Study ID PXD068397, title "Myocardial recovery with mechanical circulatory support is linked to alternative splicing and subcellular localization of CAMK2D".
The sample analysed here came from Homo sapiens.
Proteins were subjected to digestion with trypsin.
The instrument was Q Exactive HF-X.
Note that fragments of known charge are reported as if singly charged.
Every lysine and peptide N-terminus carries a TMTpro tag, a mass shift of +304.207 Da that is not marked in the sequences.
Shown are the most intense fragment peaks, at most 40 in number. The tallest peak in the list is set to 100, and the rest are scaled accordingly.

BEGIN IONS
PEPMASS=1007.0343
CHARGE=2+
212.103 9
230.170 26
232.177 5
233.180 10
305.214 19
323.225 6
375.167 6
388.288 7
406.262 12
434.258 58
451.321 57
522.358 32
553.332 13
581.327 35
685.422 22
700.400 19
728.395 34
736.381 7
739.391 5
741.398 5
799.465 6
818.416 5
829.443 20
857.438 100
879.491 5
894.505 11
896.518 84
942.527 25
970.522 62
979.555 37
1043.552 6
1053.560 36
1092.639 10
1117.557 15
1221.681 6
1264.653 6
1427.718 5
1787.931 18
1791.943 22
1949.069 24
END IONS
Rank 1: EFFEIM[+15.9949]PNYAK
Probability correct: 99%
Modifications: oxidation on M6; Matched intensity: 83%; Bonds covered: 10 of 10; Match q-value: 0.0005; From protein: Propionyl-CoA carboxylase beta chain, mitochondrial (PCCB, P05166); Location: 328-338; Species: Homo sapiens; Neutral mass: 2012.054 Da; Residues whose order the peaks leave open: none
Ion assignments:
- 451.32: y1
- 522.36: y2
- 685.42: y3
- 799.47: y4
- 896.52: y5
- 1043.55: y6
- 434.26: b1
- 581.33: b2
- 728.40: b3
- 857.44: b4
- 970.52: b5
- 1117.56: b6
- 879.49: y5-NH3
- 979.56: y6-CH4SO
- 1092.64: y7-CH4SO
- 1221.68: y8-CH4SO
- 1053.56: b6-CH4SO
- 1264.65: b8-CH4SO
- 1427.72: b9-CH4SO
- 406.26: a1
- 553.33: a2
- 700.40: a3
- 829.44: a4
- 942.53: a5
- 212.10: internal PN
- 375.17: internal PNY
- 305.21: whole tag